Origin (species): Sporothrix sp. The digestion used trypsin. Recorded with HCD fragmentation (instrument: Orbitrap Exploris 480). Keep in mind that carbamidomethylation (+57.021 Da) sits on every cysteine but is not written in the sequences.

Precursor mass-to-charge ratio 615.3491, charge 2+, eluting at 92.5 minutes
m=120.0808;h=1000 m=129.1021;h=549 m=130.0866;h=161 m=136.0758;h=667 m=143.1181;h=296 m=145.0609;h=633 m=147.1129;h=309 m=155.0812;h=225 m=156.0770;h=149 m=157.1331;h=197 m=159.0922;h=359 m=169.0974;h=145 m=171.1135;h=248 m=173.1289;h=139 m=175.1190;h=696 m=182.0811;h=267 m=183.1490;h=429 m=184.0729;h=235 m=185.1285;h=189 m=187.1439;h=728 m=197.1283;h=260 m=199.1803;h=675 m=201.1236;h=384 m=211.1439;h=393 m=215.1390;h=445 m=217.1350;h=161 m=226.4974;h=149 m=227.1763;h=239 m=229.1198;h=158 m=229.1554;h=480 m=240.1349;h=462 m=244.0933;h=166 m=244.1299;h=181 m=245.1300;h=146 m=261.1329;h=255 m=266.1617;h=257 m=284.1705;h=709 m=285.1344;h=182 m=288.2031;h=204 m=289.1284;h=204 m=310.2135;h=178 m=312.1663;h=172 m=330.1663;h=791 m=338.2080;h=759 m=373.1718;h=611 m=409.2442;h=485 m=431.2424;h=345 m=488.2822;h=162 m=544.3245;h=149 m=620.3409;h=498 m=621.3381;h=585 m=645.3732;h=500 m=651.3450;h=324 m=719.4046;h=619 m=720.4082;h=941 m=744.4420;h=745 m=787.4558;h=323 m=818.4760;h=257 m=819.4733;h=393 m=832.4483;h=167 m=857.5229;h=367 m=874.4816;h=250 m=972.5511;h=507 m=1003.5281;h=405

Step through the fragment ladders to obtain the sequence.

The 2+ precursor ion, m/z 615.3491, has neutral mass 1228.684 Da.

y fragments, read from the C-terminus, starting with one water and one proton (19.018):
y1 147.1129: +128.0951 = K
y2 284.1705: +137.0576 = H
y3 431.2424: +147.0719 = F
y4 544.3245: +113.0821 = L/I
y5 645.3732: +101.0487 = T
y6 744.4420: +99.0688 = V
y7 857.5229: +113.0809 = L/I
y8 972.5511: +115.0282 = D
Taking the last y ion from MH+ leaves 257.14 = a gap that fits E + K, or R + T (order open)

b-ion ladder, read starting at the N-terminus, from a single proton (1.007):
b? 145.0609: +144.0536 = a gap that fits G + S (order open)
b? 373.1718: +228.1109 = a gap that fits D + L/I, or E + V, or M + P (order open)

From b 145.0609, y 972.5511 and the neutral mass: 113.09 = L/I

Combined: <gap 144.0536>LDLVTLFHK. These steps give only the mass of each gap. Leu and Ile weigh the same, so both are written L.

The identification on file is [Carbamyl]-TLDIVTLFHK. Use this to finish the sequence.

The gap of 144.0536 is [Carbamyl]-T, calculated 144.053.
The whole peptide comes to 1228.682 Da, against 1228.684 measured.

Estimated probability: 0.90
Fragment annotation: 147.1129 y1; 284.1705 y2; 431.2424 y3; 544.3245 y4; 645.3732 y5; 744.4420 y6; 857.5229 y7; 972.5511 y8; 145.0609 b1; 373.1718 b3; 129.1021 y1-18; 130.0866 y1-17; 266.1617 y2-18; 240.1349 b2-18; 120.0808 Imm-F